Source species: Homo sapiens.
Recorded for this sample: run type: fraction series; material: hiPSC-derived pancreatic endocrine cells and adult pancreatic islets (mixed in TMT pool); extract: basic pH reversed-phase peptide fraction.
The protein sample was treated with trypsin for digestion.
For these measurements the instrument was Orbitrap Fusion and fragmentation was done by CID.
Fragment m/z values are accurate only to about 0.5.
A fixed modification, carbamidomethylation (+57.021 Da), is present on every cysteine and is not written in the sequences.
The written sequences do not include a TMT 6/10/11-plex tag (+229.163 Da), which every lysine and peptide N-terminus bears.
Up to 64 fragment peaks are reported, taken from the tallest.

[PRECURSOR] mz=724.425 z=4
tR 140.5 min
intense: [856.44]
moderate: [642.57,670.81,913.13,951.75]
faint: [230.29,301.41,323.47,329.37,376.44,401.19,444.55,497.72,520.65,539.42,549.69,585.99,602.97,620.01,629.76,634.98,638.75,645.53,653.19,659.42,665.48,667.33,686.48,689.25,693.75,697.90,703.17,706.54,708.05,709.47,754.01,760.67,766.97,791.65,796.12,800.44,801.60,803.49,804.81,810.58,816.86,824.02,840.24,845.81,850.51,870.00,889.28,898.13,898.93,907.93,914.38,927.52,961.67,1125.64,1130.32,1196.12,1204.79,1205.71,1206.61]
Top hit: VPPIKPNAGEESVMNLDKLR
Confidence: near certain, 99%
Also possible: -
Modifications: only the fixed ones
Molecular formula: C120[13C]12H223N30[15N]3O36S
Monoisotopic mass: 2893.6668 Da
Backbone bonds with an ion: 8 of 19
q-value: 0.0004
Neutral mass: 2893.671 Da
Fragment annotation: 301.41 a1; 323.47 y3²⁺; 329.37 b1; 497.72 b5²⁺; 638.75 b8²⁺; 645.53 y3; 760.67 y4; 796.12 b11²⁺; 810.58 y12²⁺; 856.44 y19³⁺; 889.28 b13²⁺; 951.75 y15²⁺; 1125.64 b17²⁺; 1204.79 b7; 1205.71 b7 iso1